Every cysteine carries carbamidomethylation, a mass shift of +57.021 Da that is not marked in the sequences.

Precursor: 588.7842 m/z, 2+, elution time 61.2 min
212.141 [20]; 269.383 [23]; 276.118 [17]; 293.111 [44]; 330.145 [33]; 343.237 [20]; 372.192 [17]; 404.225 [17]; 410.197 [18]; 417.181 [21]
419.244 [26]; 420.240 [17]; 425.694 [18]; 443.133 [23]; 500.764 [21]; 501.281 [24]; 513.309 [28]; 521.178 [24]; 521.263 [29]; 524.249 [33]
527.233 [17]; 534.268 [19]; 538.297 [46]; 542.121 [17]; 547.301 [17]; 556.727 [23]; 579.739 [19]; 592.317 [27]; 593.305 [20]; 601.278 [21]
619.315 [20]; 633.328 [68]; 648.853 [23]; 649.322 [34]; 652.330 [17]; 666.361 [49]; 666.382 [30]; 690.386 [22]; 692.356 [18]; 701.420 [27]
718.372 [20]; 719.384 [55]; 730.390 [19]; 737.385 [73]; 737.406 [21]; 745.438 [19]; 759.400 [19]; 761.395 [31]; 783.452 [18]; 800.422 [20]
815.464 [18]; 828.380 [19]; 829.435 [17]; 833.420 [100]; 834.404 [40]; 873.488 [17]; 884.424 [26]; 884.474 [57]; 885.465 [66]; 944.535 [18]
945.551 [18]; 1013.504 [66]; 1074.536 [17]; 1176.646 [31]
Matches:
1. YEFAQSIYR | 99%
Modifications: none; Elemental formula: C55H77N13O16; Precursor error: -6.2 ppm; Cleavages seen: 5 of 8; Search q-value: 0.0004; Precursor neutral mass: 1175.554 Da; Residues the ladder does not order: S6-R9
Fragment assignments:
* 538.297 = y4
* 666.361 = y5 +Q
* 737.385 = y6 +A
* 884.474 = y7 +F
* 1013.504 = y8 +E
* 293.111 = b2 +YE
* 521.263 = y4-17
* 649.322 = y5-17
* 719.384 = y6-18

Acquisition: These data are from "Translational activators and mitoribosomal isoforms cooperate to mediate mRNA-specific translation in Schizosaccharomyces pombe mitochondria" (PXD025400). The sample derives from Schizosaccharomyces pombe 927. Recorded for this sample: material: mitochondria; extract: anti-cMyc immunoprecipitate. Proteolysis: trypsin. Instrument = timsTOF Pro.